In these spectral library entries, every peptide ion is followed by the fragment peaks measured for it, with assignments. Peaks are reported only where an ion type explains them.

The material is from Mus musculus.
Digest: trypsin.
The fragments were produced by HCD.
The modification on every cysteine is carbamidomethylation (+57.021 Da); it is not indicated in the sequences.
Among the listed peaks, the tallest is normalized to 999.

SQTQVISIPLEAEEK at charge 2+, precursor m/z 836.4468
216.098	769	b2
230.113	243	internal QT
317.146	153	b3
445.203	153	b4
476.238	198	y4
815.413	999	y7
1015.530	437	y9
1128.616	241	y10
ID confidence: 99%

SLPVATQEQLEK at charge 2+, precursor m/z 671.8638
101.071	38	imm. Q
129.102	109	y1-H2O
130.086	50	y1-NH3
147.113	138	y1
169.134	824	internal PV-CO
173.128	410	a2
197.129	477	internal PV
201.123	120	b2
258.145	48	y2-H2O
268.165	139	internal PVA
276.155	37	y2
298.176	63	b3
389.238	58	y3
562.802	54	y10-H2O++
571.806	171	y10++
646.339	148	y5
774.397	104	y6
875.445	313	y7
946.484	999	y8
1045.551	200	y9
1142.606	271	y10
ID confidence: 99%

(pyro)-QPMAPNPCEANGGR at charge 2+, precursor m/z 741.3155
104.053	62	imm. M
175.090	16	internal MA-CO
175.119	22	y1
181.097	13	a2
184.108	72	internal PN-CO
203.085	14	internal MA
209.093	42	b2
212.103	207	internal PN
289.162	15	y3
340.133	999	b3
383.175	59	a4
403.205	46	y4
411.170	111	b4
430.688	76	y8++
474.241	100	y5
536.236	40	y10++
585.276	19	y6-H2O
603.285	62	y6
622.264	14	b6
763.316	58	y7
842.361	14	y8-H2O
843.344	49	y8-NH3
860.368	724	y8
974.410	98	y9
1054.436	59	y10-NH3
1071.464	679	y10
ID confidence: 99%